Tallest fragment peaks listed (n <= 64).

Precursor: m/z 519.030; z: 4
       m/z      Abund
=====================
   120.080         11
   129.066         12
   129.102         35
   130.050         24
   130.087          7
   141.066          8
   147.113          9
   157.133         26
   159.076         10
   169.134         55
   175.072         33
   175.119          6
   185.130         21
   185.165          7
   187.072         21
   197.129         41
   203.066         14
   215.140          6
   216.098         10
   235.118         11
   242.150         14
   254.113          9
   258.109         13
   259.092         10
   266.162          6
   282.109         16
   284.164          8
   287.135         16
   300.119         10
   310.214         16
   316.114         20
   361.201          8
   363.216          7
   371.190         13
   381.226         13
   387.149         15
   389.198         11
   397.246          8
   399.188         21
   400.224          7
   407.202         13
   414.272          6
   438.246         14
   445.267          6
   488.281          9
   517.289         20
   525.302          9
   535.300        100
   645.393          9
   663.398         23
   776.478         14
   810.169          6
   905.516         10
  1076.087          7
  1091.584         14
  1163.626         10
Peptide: DSPVISQALAGEEIKPGPHK
Reliability: 99%
Modifications: none; Calculated monoisotopic mass: 2072.0902 Da; Matched intensity: 54%; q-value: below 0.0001; Species: Proteus mirabilis; Residues whose order the peaks leave open: D1-S2, I5-A10, G11-E12, P18-H19
Interpreted peaks: 129.10 -> y_1-H2O, 130.09 -> y_1-NH3, 147.11 -> y_1, 175.07 -> a_2, 203.07 -> b_2, 242.15 -> int. LAG, 258.11 -> int. AGE, 266.16 -> y_2-H2O, 282.11 -> b_3-H2O, 287.14 -> int. SQA, 300.12 -> b_3, 310.21 -> int. PVI, 316.11 -> int. GEE, 363.22 -> y_3-H2O, 371.19 -> a_4, 381.23 -> y_3, 387.15 -> int. AGEE, 397.25 -> int. SPVI, 399.19 -> b_4, 438.25 -> y_4, 525.30 -> int. PVISQ, 535.30 -> y_5, 663.40 -> y_6, 776.48 -> y_7, 905.52 -> y_8, 1091.58 -> y_10

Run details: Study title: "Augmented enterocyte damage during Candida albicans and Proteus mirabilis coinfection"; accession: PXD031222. The study covers Candida albicans and Proteus mirabilis HI4320. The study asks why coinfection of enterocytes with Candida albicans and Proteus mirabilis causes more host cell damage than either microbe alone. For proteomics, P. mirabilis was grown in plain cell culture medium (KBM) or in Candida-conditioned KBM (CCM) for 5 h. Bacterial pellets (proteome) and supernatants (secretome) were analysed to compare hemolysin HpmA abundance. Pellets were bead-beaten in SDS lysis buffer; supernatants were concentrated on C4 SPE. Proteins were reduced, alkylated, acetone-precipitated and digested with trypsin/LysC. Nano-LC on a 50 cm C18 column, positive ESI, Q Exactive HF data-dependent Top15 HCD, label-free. Enzyme used for proteolysis: trypsin. Which instrument? Q Exactive HF.